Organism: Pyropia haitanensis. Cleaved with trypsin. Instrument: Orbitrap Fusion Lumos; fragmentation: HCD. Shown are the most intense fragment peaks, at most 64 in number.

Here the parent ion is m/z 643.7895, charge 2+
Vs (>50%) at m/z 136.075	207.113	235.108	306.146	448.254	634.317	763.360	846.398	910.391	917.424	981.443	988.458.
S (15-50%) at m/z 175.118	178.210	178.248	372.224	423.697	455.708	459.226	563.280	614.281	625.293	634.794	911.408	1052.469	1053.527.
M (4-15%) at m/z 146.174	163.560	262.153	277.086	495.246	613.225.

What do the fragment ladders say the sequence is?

The precursor appears at m/z 643.7895 with charge 2+; its neutral mass is 1285.564 Da.

y series | from C-terminus | start H2O + H+ (19.018):
y1 175.118: +156.100 = R
y2 262.153: +87.035 = S
y4 448.254: +186.101 = possibly S + V (order not shown)
y5 563.280: +115.026 = D
y6 634.317: +71.037 = A
y7 763.360: +129.043 = E
y8 910.391: +147.031 = M(+15.99)
y9 981.443: +71.052 = A
y10 1052.469: +71.026 = A
Delta (MH+ - last y): 234.10 = possibly A + Y, or F + S, or H + P (order not shown)

Take a proton (1.007) as the start and read the b series from the N-terminus:
b2 235.108: +234.101 = possibly A + Y, or F + S, or H + P (order not shown)
b3 306.146: +71.038 = A

Combined: [gap 234.101]AAM[Oxidation]EAD[gap 186.101]SR. These steps give only the mass of each gap.

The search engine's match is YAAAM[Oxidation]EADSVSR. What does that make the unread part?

Gap 234.101 -> YA (234.100)
Gap 186.101 -> SV (186.100)
Peptide mass: 1285.561 Da (calculated).

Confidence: near certain
Annotation:
763.360 y7
235.108 b2
207.113 a2
634.317 y6
306.146 b3
981.443 y9
136.075 imm. Y
846.398 y8-CH4SO
910.391 y8
448.254 y4
563.280 y5
1052.469 y10
634.794 parent-H2O^2+
175.118 y1
455.708 y8^2+
262.153 y2
277.086 int(M[Oxidation]E)